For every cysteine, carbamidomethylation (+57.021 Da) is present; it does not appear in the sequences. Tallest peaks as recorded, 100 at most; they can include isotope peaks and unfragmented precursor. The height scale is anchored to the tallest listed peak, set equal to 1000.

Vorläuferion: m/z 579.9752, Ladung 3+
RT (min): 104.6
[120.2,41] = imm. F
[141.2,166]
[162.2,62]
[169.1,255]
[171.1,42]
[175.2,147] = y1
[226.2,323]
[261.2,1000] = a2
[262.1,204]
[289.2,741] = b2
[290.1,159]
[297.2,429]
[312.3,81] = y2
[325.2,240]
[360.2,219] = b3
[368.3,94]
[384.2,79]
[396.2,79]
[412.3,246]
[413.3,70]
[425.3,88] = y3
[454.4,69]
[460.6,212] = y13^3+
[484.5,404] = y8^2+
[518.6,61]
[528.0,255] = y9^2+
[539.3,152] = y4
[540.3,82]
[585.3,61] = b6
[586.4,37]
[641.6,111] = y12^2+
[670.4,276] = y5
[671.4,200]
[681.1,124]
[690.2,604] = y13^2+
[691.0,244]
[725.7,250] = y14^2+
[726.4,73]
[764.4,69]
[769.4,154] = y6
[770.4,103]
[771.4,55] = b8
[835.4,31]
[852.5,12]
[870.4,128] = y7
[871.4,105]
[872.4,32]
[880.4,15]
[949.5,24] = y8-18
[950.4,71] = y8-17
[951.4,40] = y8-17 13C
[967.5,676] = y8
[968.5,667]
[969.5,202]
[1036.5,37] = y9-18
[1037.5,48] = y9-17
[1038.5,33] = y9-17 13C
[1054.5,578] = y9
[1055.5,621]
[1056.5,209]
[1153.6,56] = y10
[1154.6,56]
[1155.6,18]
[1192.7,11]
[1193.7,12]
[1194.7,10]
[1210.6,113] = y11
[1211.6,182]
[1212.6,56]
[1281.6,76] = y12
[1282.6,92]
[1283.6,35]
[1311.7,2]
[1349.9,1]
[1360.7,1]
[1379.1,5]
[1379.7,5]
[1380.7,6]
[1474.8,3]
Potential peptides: {"[+42.0106]-VFAPAGVSPTVMNLHR": "85%"}
Modifications: acetylation on the N-terminus
Elemental formula: C78H124N22O21S
Monoisotopic mass: 1736.9032 Da
Error: +0.3 ppm
Matched intensity: 53%
Precursor neutral mass: 1736.904 Da

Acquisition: Sample source (organism): Danio rerio. The study characterises extracellular vesicles (exosomes) in zebrafish using CD63-pHluorin as a marker. EVs from cultured zebrafish fibroblasts were profiled first. Then EVs from dissociated 3 dpf embryos expressing CD63-pHluorin in the yolk syncytial layer were enriched by GFP-trap and compared with a background pull-down from non-expressing control embryos. Experimental condition: material: extracellular vesicles. Enzyme used for proteolysis: trypsin. The fragmentation method was HCD, and the measurements were made on LTQ Orbitrap. Fragments were measured at unit resolution, so match them within 0.5 m/z.